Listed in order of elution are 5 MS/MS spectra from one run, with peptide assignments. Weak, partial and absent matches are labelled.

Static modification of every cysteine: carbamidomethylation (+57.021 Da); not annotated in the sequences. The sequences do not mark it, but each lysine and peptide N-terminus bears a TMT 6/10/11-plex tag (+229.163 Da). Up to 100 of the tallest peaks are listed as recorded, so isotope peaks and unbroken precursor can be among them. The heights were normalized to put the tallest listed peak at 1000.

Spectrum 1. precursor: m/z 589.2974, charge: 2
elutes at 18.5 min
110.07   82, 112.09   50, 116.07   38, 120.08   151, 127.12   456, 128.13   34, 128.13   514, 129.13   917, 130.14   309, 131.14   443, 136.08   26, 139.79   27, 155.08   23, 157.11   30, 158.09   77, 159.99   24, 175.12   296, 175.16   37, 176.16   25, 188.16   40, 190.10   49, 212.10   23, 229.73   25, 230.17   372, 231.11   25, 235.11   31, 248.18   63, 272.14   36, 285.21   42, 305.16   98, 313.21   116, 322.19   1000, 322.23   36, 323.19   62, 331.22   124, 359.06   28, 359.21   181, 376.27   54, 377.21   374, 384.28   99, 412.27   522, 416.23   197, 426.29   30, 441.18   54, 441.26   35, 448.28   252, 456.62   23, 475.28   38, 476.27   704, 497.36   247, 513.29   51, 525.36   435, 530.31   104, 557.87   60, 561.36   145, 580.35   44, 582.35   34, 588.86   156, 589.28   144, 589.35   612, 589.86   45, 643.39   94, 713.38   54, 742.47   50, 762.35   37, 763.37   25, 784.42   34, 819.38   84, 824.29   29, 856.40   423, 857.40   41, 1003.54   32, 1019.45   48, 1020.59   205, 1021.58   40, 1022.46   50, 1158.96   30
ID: EGPPMDFR
P(correct): 0.45
Identified fragments: 322.19 [y2], 129.13 [tag reporter], 128.13 [tag reporter], 127.12 [tag reporter], 131.14 [tag reporter], 856.40 [b6], 230.17 [tag ion], 130.14 [tag reporter], 175.12 [y1], 416.23 [b2], 359.21 [b1], 120.08 [immonium F], 331.22 [a1], 305.16 [y2-NH3], 819.38 [y7], 158.09 [y1-NH3], 323.19 [y2 13C], 441.18 [internal PPMD], 513.29 [b3], 112.09 [immonium R-NH3], 857.40 [b6 13C], 762.35 [y6], 128.13 [tag reporter], 157.11 [y1-H2O]

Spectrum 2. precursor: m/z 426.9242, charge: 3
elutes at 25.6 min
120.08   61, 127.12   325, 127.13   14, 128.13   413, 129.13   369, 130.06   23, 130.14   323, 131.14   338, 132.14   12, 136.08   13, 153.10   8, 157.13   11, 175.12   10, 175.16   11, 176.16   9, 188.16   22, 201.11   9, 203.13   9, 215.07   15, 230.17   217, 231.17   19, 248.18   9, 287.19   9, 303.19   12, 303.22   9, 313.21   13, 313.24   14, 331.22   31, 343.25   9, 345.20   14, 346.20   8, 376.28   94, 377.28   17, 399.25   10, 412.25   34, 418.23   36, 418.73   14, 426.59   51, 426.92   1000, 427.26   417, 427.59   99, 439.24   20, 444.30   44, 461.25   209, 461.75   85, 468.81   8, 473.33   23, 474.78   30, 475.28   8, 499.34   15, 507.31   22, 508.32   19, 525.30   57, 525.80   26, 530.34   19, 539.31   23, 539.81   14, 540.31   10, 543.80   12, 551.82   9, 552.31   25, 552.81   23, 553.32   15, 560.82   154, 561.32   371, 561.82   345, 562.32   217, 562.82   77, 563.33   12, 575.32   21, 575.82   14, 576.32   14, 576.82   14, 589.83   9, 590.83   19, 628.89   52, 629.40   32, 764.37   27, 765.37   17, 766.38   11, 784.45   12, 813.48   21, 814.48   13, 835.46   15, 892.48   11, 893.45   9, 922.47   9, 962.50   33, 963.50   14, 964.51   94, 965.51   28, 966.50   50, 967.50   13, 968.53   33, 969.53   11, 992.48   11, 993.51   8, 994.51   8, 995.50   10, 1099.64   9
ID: unidentified

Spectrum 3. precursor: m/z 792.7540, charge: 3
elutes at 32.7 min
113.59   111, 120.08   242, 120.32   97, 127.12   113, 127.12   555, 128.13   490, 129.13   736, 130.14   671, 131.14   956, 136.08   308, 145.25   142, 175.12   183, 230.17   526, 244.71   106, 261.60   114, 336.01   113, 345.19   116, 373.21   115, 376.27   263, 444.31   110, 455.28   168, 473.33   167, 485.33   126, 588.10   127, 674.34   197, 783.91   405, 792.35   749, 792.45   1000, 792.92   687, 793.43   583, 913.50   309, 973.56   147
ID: no reliable match

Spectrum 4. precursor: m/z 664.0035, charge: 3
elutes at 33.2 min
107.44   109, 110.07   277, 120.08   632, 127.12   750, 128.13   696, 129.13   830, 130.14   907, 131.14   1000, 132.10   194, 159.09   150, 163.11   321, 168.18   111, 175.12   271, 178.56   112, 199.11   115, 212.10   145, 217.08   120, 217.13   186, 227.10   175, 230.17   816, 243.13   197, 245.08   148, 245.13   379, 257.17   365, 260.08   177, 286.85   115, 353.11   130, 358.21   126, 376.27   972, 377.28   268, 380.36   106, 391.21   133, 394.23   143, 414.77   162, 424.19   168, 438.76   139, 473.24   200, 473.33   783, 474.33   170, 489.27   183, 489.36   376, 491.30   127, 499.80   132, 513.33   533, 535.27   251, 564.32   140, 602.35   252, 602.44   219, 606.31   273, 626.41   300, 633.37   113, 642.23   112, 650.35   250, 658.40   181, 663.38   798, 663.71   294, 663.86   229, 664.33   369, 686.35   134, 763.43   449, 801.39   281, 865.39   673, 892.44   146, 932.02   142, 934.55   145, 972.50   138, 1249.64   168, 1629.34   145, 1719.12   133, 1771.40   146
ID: no peptide assigned

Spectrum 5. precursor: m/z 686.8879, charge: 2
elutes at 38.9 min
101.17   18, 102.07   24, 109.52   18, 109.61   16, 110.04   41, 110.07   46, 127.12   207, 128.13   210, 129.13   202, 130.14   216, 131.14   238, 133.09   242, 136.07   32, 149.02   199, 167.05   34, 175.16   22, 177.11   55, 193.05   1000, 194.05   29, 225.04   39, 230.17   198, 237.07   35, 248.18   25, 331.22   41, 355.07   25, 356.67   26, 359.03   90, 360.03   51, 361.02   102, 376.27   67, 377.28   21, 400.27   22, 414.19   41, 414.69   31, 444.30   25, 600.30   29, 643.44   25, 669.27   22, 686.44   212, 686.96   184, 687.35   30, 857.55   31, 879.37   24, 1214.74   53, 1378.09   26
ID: no reliable match

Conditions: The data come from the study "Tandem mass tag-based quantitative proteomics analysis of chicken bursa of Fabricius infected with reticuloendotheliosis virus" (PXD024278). The sample is from Gallus gallus. Recorded for this sample: strain: specific-pathogen-free chicken; material: bursa of Fabricius; fraction: 5. The protein sample was treated with trypsin for digestion. The measurements used Q Exactive Plus as the mass spectrometer and HCD for fragmentation.